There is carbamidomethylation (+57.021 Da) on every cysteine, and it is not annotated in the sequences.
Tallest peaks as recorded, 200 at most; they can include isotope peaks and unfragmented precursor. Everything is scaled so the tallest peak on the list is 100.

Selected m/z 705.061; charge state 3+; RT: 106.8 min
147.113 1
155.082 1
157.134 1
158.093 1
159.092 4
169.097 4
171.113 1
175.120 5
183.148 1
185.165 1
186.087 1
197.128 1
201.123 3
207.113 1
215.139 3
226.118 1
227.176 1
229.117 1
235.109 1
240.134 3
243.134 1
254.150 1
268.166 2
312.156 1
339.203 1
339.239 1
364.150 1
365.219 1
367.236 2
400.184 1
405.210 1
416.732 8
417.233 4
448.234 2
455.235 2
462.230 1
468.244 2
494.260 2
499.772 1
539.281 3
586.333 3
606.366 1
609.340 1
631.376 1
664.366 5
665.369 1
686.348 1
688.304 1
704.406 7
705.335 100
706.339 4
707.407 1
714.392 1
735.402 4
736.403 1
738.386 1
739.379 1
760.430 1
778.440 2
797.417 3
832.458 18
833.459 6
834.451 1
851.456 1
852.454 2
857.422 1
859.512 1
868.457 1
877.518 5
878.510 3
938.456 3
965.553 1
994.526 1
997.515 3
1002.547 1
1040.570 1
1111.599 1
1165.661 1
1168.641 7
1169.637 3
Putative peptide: EILLHTAVYAGLPAAVEAFK
Reliability: almost certain
Molecular formula: C100H157N23O27; Calculated monoisotopic mass: 2112.1619 Da; Backbone bonds with an ion: 13 of 19; Protein match: 4-carboxymuconolactone decarboxylase (Pden_3257, A1B742); Position in protein: 117-136; Species: Paracoccus denitrificans; Neutral mass: 2112.161 Da; Order taken from the database: E1-I2, L3-H5, A10-G11, A15-V16, A18-F19
Ions assigned: {"147.11": "y1+", "169.10": "PA internal", "171.11": "AV internal", "201.12": "VE-CO internal", "207.11": "YA-CO internal", "215.14": "a2+", "227.18": "IL internal", "229.12": "VE internal", "235.11": "YA internal", "240.13": "PAA internal", "243.13": "b2+", "268.17": "GLP internal", "339.20": "AGLP internal", "365.22": "y3+", "405.21": "AVYA internal", "416.73": "y8++", "417.23": "y8++ M+1", "468.24": "PAAVE internal", "494.26": "y4+", "539.28": "PAAVEA internal", "606.37": "b5+", "664.37": "y6+", "665.37": "y6+ M+1", "707.41": "b6+", "735.40": "y7+", "736.40": "y7+ M+1", "760.43": "b7-H2O+", "778.44": "b7+", "832.46": "y8+", "833.46": "y8+ M+1", "859.51": "b8-H2O+", "877.52": "b8+", "1040.57": "b9+", "1168.64": "b11+", "1169.64": "b11+ M+1"}

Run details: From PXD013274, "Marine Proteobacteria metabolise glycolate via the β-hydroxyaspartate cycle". Material from Paracoccus denitrificans PD1222 was analysed. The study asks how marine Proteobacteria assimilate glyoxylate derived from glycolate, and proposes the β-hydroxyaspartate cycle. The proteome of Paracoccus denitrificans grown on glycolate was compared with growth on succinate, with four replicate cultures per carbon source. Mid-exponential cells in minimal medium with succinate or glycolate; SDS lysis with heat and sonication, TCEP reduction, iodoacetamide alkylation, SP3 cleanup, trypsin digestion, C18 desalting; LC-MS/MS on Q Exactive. Conditions of this sample: strain: PD1222; material: cells; time: mid-exponential phase; extract: SDS lysate, tryptic peptides (SP3). Protein cleavage by trypsin. Mass spectrometer: Q Exactive.